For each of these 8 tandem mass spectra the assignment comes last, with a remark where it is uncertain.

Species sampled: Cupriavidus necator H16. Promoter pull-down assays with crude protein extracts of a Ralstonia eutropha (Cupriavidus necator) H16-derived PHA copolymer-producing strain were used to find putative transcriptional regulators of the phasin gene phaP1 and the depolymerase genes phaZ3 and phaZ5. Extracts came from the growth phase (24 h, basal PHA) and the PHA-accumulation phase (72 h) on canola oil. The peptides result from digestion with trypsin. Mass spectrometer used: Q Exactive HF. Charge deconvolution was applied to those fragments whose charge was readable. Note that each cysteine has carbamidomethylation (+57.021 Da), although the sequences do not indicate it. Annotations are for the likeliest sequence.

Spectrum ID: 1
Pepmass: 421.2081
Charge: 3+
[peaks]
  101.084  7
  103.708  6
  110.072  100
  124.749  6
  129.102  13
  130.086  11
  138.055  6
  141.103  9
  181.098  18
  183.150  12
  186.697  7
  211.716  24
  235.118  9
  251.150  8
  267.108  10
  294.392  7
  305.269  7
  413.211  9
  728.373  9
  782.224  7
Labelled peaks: none
Rank 1: none found

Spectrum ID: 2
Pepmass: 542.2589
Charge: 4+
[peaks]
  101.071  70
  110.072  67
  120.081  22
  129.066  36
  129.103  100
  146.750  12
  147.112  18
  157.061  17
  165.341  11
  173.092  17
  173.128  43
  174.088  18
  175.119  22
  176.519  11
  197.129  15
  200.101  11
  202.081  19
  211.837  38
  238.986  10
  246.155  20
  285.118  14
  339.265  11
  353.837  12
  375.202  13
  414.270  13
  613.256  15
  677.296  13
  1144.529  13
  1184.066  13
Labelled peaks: 101.071 Q immonium; 110.072 H immonium; 175.119 y1; 120.081 F immonium; 246.155 y2; 202.081 b2; 174.088 a2; 285.118 b3-18; 1144.529 y9; 375.202 y3; 200.101 int(AGA)
Rank 1: NSTVGAGAQVHPFCHIDEAR 90%
Molecular formula: C91H140N30O30S; Calculated mass: 2165.0072 Da; Error: -0.3 ppm; Organism: Cupriavidus necator; Order not shown by the fragments: N1-S2, T3-H11, P12-D17

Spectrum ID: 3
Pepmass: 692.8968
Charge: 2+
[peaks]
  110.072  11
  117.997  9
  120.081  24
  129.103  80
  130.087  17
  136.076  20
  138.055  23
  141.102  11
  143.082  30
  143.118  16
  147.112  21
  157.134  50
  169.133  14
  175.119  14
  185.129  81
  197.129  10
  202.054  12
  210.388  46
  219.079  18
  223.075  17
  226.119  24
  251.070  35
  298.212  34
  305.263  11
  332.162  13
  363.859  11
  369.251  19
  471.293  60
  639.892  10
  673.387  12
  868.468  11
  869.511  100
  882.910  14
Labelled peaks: 869.511 y8; 185.129 b2; 129.103 y1-18; 471.293 y4; 157.134 a2; 298.212 b3; 226.119 int(PQ); 147.112 y1; 369.251 b4; 219.079 int(AM(ox)); 130.087 y1-17; 169.133 int(PV-28); 332.162 int(IAM(ox)); 673.387 y6; 197.129 int(PV)
Rank 1: AIIAM(ox)PVTTPQVK 98%
Molecular formula: C62H109N15O18S; Calculated mass: 1383.7796 Da; Error: -0.4 ppm; Organism: Cupriavidus necator; Order not shown by the fragments: A1-I2, P6-V7, P10-V12

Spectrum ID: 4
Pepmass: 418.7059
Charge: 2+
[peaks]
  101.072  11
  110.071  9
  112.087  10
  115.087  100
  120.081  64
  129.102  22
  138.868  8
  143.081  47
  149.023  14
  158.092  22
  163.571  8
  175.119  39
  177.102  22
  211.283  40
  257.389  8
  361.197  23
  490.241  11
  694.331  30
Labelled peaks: 115.087 a2; 120.081 F immonium; 143.081 b2; 175.119 y1; 694.331 y5; 361.197 y2; 158.092 y1-17; 490.241 y3; 112.087 R-17 immonium
Rank 1: AAGFEWR 70%

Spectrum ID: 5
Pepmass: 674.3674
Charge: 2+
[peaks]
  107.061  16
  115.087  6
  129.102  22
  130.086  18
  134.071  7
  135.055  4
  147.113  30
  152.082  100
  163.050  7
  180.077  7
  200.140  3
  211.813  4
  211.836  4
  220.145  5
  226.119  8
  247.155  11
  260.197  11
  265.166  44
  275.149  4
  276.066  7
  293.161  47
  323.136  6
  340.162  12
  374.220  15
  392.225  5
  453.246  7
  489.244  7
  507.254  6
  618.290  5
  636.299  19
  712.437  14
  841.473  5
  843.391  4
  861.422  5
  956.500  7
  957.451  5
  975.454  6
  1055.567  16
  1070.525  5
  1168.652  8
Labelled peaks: none
Rank 1: not identified

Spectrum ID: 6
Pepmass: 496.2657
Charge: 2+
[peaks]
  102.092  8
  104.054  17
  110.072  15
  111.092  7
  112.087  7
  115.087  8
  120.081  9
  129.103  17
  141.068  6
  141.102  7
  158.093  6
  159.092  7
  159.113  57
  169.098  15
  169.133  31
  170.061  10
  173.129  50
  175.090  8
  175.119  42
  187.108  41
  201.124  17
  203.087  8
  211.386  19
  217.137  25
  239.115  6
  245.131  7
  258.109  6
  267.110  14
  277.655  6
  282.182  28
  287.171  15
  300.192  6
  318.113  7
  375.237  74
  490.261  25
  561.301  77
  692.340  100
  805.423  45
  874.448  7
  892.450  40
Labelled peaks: none
Rank 1: no reliable match

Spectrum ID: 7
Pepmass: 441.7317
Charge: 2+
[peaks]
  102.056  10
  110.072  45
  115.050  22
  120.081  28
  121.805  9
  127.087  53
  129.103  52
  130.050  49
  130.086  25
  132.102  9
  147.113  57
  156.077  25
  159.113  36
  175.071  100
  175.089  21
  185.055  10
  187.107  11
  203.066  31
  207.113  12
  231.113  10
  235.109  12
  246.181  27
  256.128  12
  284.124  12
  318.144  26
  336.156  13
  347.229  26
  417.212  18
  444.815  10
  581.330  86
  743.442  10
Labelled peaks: 175.071 a2; 581.330 y5; 147.113 y1; 129.103 y1-18; 159.113 int(SV-28); 203.066 b2; 120.081 F immonium; 246.181 y2; 347.229 y3; 318.144 int(SFT-18); 130.086 y1-17; 336.156 int(SFT); 235.109 int(SF); 207.113 int(SF-28); 284.124 b3-18; 187.107 int(SV); 185.055 b2-18
Rank 1: DSVSFTVK 90%
Molecular formula: C39H63N9O14; Calculated mass: 881.4494 Da; Error: -0.7 ppm; Organism: Cupriavidus necator; Order not shown by the fragments: D1-S2, S4-F5

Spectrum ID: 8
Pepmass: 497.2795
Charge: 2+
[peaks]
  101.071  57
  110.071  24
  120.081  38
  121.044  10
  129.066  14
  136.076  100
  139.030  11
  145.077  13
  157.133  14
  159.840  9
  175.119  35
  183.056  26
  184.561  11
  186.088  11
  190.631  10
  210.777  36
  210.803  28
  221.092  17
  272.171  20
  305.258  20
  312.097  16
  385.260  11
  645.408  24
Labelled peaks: 136.076 Y immonium; 101.071 Q immonium; 120.081 F immonium; 175.119 y1; 645.408 y5; 272.171 y2; 221.092 b2; 186.088 int(GQ); 385.260 y3
Rank 1: YGQFLLPR 85%
Molecular formula: C48H72N12O11; Calculated mass: 992.5444 Da; Error: +0.1 ppm; Organism: Cupriavidus necator; Order not shown by the fragments: Y1-G2, F4-L5